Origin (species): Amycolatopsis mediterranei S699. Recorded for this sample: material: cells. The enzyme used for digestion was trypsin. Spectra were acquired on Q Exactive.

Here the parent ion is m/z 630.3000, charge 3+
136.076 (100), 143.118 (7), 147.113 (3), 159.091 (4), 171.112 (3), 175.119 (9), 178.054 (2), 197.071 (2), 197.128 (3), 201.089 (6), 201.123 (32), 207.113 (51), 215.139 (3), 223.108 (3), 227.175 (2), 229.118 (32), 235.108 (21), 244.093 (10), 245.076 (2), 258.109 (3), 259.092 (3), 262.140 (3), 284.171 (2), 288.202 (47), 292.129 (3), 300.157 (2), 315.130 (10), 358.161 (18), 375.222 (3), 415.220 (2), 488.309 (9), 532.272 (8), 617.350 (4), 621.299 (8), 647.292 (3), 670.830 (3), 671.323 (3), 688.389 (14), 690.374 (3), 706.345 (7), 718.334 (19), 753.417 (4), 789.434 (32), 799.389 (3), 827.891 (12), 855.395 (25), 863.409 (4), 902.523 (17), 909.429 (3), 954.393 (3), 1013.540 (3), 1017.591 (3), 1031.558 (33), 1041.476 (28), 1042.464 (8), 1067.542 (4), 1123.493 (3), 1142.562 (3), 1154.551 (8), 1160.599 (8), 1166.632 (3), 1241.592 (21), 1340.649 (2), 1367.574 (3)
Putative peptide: YAGGEAVSLWHADEDLR [confident]
Mods: none
Formula: C83H121N23O28
Error: +1.6 ppm
Bond coverage: 14 of 16
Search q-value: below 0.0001
Protein match: Phosphoribosylformylglycinamidine synthase subunit PurQ (purQ, A0A9R0P7E5)
Residues: 25-41
Taxon: Amycolatopsis mediterranei
Neutral mass: 1887.878 Da
Interpreted peaks: Y immonium at 136.076, a2 at 207.113, y2 at 288.202, int(SL) at 201.123, y8 at 1041.476, y7 at 855.395, y10 at 1241.592, b2 at 235.108, y6 at 718.334, y15(2+) at 827.891, int(GGE) at 244.093, int(AGGE) at 315.130, y1 at 175.119, y10(2+) at 621.299, y9 at 1154.551, y4 at 532.272, y12(2+) at 706.345, int(AV-CO) at 143.118, W immonium at 159.091, y16(2+) at 863.409, y5 at 647.292, y11(2+) at 670.830, y14(2+) at 799.389, int(AV) at 171.112, int(GEA) at 258.109, b3 at 292.129, y11 at 1340.649, int(EAV) at 300.157, int(DE) at 245.076
Likely co-fragmented peptide: VEELTAELLDK/2 at m/z 630.34, with y1 at 147.113, b2 at 229.118, y2 at 262.140, b3 at 358.161, y3 at 375.222, y4 at 488.309, y5 at 617.350, y6 at 688.389, y7 at 789.434, y8 at 902.523, y9 at 1031.558, y10 at 1160.599